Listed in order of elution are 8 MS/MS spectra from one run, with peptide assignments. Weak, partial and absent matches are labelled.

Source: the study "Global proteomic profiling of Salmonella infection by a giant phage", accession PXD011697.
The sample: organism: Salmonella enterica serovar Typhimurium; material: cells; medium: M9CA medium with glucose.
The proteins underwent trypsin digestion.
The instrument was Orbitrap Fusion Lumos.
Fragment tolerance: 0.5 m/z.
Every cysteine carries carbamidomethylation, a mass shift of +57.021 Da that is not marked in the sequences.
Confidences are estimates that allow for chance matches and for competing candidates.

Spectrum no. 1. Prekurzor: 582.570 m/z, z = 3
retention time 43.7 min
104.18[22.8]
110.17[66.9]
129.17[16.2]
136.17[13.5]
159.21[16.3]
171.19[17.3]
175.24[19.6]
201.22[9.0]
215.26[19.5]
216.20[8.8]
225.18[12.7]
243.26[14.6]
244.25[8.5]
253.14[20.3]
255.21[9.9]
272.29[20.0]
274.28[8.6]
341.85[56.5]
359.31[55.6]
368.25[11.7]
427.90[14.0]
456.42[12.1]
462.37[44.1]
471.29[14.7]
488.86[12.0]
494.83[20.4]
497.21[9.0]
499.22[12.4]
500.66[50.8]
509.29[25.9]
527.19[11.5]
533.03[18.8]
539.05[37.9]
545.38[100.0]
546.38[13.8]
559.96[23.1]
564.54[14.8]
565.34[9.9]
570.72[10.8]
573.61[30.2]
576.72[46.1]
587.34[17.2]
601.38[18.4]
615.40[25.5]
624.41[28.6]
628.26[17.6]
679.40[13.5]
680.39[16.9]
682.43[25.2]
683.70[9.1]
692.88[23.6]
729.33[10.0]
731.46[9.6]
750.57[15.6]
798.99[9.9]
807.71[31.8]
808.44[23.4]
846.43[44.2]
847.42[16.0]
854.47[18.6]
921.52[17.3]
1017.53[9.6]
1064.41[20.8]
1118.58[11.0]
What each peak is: y1 +R at 175.24, y2 +P at 272.29, y3 +S at 359.31, y4 +W at 545.38, y5 +H at 682.43, y5²⁺ at 341.85, y7 +GD at 854.47, y7²⁺ at 427.90, y8 +Y at 1017.53, y8²⁺ at 509.29, y9 +T at 1118.58, y9²⁺ at 559.96, y10²⁺ +E at 624.41, y11²⁺ +H at 692.88, y11³⁺ at 462.37, y12²⁺ +D at 750.57, y12³⁺ at 500.66, y13²⁺ +D at 807.71, y13³⁺ at 539.05, b4 at 499.22, b5 +E at 628.26, b6 +T at 729.33, b9 +YGD at 1064.41, b10²⁺ +H at 601.38, y2-NH3 at 255.21, a4 at 471.29, p-H2O³⁺ at 576.72, imm M at 104.18, imm H at 110.17, imm Y at 136.17, imm W at 159.21, y4 13C at 546.38
Possible identities:
  MDDHETYGDHWSPR, 99%

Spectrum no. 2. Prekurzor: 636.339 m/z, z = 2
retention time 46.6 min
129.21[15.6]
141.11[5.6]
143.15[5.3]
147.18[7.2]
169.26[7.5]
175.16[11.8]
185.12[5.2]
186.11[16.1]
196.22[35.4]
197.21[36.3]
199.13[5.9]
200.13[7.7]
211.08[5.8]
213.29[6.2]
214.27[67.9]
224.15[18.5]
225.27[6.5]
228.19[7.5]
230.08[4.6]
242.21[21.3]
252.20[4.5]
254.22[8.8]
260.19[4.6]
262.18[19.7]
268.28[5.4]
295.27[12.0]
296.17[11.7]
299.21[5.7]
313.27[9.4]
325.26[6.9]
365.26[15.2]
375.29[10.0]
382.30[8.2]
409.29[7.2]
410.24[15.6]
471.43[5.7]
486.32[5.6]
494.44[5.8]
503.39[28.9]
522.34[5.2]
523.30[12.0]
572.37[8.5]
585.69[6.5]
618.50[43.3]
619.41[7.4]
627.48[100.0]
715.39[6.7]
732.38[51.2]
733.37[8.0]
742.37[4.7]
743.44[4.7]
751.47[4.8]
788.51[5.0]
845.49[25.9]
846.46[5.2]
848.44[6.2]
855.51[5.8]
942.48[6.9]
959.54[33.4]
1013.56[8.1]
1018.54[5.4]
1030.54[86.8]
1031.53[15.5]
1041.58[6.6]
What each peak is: y1 +R at 175.16, y2 +S at 262.18, y3 +I at 375.29, y4 +Q at 503.39, y5 +D at 618.50, y6 +N at 732.38, y7 +L at 845.49, y8 +N at 959.54, y9 +A at 1030.54, y10²⁺ +I at 572.37, b2 +QI at 242.21, b3 +A at 313.27, y4-NH3 at 486.32, y6-NH3 at 715.39, y8-NH3 at 942.48, y9-NH3 at 1013.56, b2-H2O at 224.15, b3-H2O at 295.27, b4-H2O at 409.29, b4-NH3 at 410.24, b5-H2O at 522.34, b5-NH3 at 523.30, b7-H2O at 751.47, a2 at 214.27, p-H2O²⁺ at 627.48, y5 13C at 619.41, y6 13C at 733.37, y7 13C at 846.46, y9 13C at 1031.53
Possible identities:
  QIANLNDQISR, 99%

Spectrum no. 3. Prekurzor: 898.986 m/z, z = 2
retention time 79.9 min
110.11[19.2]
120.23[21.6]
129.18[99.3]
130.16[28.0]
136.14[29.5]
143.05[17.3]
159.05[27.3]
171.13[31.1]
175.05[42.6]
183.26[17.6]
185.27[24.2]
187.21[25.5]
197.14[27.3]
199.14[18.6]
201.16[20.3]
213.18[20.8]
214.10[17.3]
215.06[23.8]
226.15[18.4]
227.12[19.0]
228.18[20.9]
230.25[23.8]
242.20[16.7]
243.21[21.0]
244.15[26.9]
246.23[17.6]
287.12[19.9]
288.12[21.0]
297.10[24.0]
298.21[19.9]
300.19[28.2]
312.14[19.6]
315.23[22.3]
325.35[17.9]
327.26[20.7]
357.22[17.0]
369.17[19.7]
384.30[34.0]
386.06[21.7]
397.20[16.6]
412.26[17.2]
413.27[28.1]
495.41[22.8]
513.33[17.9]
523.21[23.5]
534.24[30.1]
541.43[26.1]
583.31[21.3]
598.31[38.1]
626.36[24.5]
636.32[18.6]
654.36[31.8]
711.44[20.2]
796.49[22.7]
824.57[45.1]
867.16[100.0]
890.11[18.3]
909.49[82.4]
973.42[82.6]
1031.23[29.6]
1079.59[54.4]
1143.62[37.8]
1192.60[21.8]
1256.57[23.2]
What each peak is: y1 +R at 175.05, y4 +M[+15.9949]LY at 598.31, y7 +PYD at 973.42, y9 +GL at 1143.62, y10 +L at 1256.57, b2 +KI at 242.20, b4 +GL at 412.26, b5 +E at 541.43, b6 +L at 654.36, b7 +G at 711.44, b8 +L at 824.57, b5-H2O at 523.21, b6-H2O at 636.32, a4 at 384.30, a5 at 513.33, a6 at 626.36, p-H2O²⁺ at 890.11, imm Y at 136.14
Possible identities:
  KIGLELGLPYDM[+15.9949]LYR, 99%

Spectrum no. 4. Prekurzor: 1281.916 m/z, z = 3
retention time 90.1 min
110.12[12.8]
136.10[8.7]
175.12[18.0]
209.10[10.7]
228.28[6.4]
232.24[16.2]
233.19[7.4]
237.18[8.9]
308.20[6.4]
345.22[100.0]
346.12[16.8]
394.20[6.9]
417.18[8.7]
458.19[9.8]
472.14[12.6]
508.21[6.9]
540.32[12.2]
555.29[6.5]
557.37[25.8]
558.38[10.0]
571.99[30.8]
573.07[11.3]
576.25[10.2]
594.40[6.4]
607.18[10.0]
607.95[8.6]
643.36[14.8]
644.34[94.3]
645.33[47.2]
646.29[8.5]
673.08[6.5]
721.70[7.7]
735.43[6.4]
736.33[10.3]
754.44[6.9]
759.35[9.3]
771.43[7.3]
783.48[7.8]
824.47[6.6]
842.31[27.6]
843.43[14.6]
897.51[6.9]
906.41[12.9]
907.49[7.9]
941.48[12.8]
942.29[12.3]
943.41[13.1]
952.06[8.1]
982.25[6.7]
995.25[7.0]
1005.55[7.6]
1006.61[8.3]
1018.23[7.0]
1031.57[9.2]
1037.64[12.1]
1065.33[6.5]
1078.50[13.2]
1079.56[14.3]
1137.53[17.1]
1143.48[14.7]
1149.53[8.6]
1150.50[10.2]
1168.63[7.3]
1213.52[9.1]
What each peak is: y1 +R at 175.12, y2 +G at 232.24, y3 +I at 345.22, y5 +PD at 557.37, y6 +S at 644.34, y7 +D at 759.35, y8 +M[+15.9949] at 906.41, y9 +V at 1005.55, y10²⁺ +H at 571.99, y11 +A at 1213.52, y21²⁺ at 1143.48, b3 +YDD at 394.20, b4 +N at 508.21, b6 +LD at 736.33, y5-NH3 at 540.32, imm H at 110.12, imm Y at 136.10, y5 13C at 558.38, y6 13C at 645.33, y8 13C at 907.49
Possible identities:
  YDDNLDYTHIGHDISCNLGSLNIAHVM[+15.9949]DSPDIGR, 90%

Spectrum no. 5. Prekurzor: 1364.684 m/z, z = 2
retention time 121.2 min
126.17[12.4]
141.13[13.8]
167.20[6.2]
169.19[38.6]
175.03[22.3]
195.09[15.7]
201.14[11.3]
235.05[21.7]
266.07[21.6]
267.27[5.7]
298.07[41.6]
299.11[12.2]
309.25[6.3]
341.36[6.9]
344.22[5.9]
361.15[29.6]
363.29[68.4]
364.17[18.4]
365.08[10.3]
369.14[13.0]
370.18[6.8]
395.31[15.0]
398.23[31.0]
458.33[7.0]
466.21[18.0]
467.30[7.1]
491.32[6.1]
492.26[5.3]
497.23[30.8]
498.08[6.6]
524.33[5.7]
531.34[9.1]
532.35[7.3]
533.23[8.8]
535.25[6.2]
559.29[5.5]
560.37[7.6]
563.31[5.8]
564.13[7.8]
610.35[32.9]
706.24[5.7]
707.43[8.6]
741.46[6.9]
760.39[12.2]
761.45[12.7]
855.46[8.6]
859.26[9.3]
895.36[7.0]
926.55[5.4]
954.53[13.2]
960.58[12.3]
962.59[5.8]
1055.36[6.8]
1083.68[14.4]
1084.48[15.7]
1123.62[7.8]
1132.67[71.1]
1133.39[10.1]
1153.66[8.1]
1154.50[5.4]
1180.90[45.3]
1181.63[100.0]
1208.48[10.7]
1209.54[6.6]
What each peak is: y1 +R at 175.03, y3 +AD at 361.15, y5 +GD at 533.23, y7 +NL at 760.39, y8 +V at 859.26, y9 +T at 960.58, y11 +TF at 1208.48, y20²⁺ at 1083.68, y22²⁺ +PP at 1180.90, b2 +AE at 201.14, b3 +P at 298.07, b4 +A at 369.14, b5 +P at 466.21, b6 +P at 563.31, y3-NH3 at 344.22, a6 at 535.25, b5 13C at 467.30, y11 13C at 1209.54
Possible identities:
  AEPAPPPAPVFFALDTFTVNLGDADR, 90%

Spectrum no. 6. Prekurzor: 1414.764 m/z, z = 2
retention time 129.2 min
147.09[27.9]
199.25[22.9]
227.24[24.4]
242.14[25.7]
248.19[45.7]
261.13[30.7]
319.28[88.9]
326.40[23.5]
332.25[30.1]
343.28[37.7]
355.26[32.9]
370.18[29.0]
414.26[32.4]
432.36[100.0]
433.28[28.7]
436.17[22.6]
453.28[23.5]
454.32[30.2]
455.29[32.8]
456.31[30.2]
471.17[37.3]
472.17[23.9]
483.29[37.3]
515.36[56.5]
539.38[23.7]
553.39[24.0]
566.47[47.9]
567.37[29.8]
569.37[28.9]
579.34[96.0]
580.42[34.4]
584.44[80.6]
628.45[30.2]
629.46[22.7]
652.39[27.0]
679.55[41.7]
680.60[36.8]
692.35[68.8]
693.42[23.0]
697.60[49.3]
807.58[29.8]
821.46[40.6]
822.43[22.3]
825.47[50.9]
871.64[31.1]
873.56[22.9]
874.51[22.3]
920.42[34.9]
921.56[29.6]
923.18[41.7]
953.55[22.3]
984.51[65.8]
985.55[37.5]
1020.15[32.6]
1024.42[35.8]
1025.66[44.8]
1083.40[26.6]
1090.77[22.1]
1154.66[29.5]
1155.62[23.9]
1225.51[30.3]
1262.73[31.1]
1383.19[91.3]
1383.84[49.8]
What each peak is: y1 +K at 147.09, y2 +T at 248.19, y3 +A at 319.28, y4 +I at 432.36, y5 +M[+15.9949] at 579.34, y6 +I at 692.35, y7 +E at 821.46, y8 +Y at 984.51, y10 +AV at 1154.66, b2 +LL at 227.24, b3 +Q at 355.26, b5 +GA at 483.29, b6 +T at 584.44, b8 +LQ at 825.47, b9 +Q at 953.55, b17²⁺ at 873.56, b18²⁺ +V at 923.18, b8-H2O at 807.58, a2 at 199.25, a5 at 455.29, y4 13C at 433.28, y5 13C at 580.42, y6 13C at 693.42, y7 13C at 822.43, y8 13C at 985.55, y10 13C at 1155.62
Possible identities:
  LLQGATLQQALEHVTAAVYEIM[+15.9949]IATK, 99%

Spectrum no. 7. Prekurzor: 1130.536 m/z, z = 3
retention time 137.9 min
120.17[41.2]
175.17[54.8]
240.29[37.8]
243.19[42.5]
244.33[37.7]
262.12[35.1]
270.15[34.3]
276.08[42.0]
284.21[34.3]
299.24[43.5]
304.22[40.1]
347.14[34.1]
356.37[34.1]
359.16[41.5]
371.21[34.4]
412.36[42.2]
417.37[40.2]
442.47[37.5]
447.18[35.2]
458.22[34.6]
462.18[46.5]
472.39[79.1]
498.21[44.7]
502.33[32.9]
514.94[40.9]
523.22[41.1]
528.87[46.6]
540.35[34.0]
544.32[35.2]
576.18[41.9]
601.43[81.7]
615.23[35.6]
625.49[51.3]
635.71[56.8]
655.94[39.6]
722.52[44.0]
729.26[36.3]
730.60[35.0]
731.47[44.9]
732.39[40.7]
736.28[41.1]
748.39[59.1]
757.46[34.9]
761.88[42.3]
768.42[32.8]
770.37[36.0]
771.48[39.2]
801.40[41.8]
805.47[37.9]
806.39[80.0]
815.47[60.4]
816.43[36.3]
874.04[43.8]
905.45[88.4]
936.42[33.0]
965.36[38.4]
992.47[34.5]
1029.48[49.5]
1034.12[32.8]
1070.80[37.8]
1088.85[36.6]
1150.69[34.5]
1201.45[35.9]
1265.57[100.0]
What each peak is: y1 +R at 175.17, y2 +S at 262.12, y4 +NA at 447.18, y5 +E at 576.18, y7 +TE at 806.39, y8 +V at 905.45, b2 +KM[+15.9949] at 276.08, b4 +DA at 462.18, b18²⁺ at 992.47, imm F at 120.17
Possible identities:
  KM[+15.9949]DAFIQYGIVAGVQAM[+15.9949]QDSGLEVTEENASR, 90%

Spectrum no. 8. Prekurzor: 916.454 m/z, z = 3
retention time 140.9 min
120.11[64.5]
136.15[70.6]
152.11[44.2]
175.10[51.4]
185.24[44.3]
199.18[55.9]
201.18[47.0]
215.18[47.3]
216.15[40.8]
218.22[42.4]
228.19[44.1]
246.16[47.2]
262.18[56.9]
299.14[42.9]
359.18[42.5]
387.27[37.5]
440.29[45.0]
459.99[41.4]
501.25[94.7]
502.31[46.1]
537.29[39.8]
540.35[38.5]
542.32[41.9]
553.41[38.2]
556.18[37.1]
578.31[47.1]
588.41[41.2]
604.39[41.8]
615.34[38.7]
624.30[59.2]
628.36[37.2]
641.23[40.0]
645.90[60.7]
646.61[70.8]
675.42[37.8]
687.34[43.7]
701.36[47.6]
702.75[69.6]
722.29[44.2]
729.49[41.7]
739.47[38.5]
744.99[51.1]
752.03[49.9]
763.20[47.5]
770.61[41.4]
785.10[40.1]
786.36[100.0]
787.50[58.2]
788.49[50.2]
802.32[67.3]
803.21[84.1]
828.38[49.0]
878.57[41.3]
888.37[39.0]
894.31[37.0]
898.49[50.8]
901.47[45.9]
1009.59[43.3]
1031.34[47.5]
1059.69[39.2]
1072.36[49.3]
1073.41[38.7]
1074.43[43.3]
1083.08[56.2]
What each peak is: y1 +R at 175.10, y6 at 729.49, b6 at 542.32, b8 +CT at 803.21, b21²⁺ at 1059.69, imm F at 120.11
Possible identities:
  QAGTALCTISLVGCAVGPDFVKPDDR, 50%
  AGGGGSFNPVMNLTINTTGGIGNEEIAR, 5%
The fragments do not clearly separate these candidates.